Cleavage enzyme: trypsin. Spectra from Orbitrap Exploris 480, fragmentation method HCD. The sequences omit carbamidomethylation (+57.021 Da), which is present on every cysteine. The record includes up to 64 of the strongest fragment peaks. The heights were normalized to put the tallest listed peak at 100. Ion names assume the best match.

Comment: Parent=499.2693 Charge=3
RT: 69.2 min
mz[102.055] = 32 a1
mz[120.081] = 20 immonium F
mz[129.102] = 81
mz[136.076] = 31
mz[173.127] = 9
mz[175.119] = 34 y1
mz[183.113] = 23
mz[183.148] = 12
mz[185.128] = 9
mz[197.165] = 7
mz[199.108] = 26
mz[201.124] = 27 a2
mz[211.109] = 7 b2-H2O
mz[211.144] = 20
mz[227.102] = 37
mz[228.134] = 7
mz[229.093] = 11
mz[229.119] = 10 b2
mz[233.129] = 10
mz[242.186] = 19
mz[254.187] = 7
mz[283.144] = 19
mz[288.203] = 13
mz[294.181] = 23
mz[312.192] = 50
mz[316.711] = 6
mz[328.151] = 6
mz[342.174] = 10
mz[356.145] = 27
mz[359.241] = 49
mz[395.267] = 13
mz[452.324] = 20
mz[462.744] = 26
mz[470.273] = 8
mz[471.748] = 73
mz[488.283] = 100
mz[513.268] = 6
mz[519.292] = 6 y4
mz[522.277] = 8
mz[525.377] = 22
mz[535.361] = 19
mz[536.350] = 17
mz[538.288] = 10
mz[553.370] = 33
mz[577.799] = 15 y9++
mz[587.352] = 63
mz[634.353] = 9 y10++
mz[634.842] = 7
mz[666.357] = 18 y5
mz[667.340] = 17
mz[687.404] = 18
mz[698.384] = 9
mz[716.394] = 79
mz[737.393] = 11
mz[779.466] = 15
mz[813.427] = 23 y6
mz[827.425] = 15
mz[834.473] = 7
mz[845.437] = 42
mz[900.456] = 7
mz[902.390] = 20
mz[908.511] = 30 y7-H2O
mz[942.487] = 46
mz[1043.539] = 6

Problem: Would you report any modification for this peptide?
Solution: Nope.

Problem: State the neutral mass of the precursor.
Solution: With 1.00728 as the proton mass, (m/z − 1.00728) × 3 = 1494.786 Da.

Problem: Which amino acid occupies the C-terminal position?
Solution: Arginine, written R.

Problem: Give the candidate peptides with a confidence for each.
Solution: EVINNLFFSEKR
Certainty: 0.99
Not ruled out: none in contention
Apparently also in the isolation window: KIPLTPEEVEALR (3+, m/z 498.96): 242.19 b2, 288.20 y2, 359.24 y3, 452.32 b4, 488.28 y4, 553.37 b5, 587.35 y5, 716.39 y6, 779.47 b7, 845.44 y7, 942.49 y8, 1043.54 y9